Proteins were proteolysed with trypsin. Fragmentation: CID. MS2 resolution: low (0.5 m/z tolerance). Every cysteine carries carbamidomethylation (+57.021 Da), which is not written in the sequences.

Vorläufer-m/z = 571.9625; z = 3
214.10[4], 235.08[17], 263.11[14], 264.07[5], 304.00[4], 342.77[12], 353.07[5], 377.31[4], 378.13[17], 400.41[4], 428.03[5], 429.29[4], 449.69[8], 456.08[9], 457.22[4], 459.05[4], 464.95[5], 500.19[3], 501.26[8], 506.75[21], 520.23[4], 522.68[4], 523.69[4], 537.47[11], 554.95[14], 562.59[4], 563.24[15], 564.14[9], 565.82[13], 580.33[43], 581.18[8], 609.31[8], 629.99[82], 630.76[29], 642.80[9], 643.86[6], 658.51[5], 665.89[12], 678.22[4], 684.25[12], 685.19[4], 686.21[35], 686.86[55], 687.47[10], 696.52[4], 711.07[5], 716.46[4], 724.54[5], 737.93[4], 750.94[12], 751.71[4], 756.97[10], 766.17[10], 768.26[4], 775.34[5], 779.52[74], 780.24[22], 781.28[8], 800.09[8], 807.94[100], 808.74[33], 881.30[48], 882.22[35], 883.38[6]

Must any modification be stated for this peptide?
Modifications to report: none.

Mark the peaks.
b5+ (456.08) | y3+ (459.05) | y9++ or b11-H2O++ (506.75) | b6+ (554.95) | parent-H2O+++ (565.82) | y10++ (580.33) | y11++ (629.99) | y5+ (684.25) | y5+ iso1 (685.19) | y12++ (686.86) | y13++ (750.94) | y14++ (779.52) | y15++ (807.94)

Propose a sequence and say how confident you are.
  VGGEIVFGGVDPQHFR | very high

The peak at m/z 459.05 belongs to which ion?
At m/z 459.05: y3+, corresponding to the last 3 residues (HFR), charge 1+.

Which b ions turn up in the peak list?
b5 and b6.

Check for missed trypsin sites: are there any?
No.

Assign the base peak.
The annotation at m/z 807.94 is y15++, which stands for the last 15 residues (GGEIVFGGVDPQHFR), charge 2+.